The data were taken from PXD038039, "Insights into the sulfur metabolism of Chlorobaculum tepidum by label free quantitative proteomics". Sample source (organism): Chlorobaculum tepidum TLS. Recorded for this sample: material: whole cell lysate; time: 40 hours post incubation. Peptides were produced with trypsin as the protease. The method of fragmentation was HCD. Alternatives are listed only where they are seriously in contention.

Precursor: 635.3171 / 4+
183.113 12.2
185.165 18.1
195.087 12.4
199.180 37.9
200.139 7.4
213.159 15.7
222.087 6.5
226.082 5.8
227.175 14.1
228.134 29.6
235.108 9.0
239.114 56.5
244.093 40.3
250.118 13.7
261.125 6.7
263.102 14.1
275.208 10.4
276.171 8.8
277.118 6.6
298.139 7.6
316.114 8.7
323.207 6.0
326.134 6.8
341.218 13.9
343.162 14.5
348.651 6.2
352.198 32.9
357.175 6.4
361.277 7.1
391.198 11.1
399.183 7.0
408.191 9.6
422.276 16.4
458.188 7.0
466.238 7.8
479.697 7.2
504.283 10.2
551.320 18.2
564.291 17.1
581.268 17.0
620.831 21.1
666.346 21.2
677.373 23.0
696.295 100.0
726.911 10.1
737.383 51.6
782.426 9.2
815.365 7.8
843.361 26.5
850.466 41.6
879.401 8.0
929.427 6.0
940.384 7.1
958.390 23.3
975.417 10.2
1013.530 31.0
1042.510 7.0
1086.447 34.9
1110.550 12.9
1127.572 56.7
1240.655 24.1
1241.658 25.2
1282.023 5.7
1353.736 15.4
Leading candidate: THLGGDDFDQVIINYLADEFKK 99%
Chemical formula: C115H172N28O37; Precursor mass error: -1.8 ppm; Share of listed intensity explained: 87%; Backbone bonds with an ion: 18 of 21; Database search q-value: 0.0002; Measured neutral mass: 2537.239 Da; Cleavage: one end was not made by the enzyme; Stretches of unproven order: T1-H2
Ions assigned: 275.208 y2; 422.276 y3; 551.320 y4; 666.346 y5; 737.383 y6; 850.466 y7; 1013.530 y8; 1127.572 y9; 564.291 y9^2; 1240.655 y10; 620.831 y10^2; 1353.736 y11; 677.373 y11^2; 726.911 y12^2; 239.114 b2; 352.198 b3; 466.238 b5; 581.268 b6; 696.295 b7; 348.651 b7^2; 843.361 b8; 958.390 b9; 479.697 b9^2; 1086.447 b10; 1110.550 y9-17; 782.426 y13-17^2; 940.384 b9-18; 815.365 a8; 185.165 internal-VI-28; 199.180 internal-II-28; 200.139 internal-QV-28; 213.159 internal-VI; 227.175 internal-II; 228.134 internal-QV; 235.108 internal-DF-28; 244.093 internal-DQ; 263.102 internal-DF; 276.171 internal-FK; 277.118 internal-EF; 316.114 internal-ADE; 341.218 internal-QVI; 343.162 internal-DQV; 391.198 internal-INY; 504.283 internal-IINY; 1241.658 y10 iso1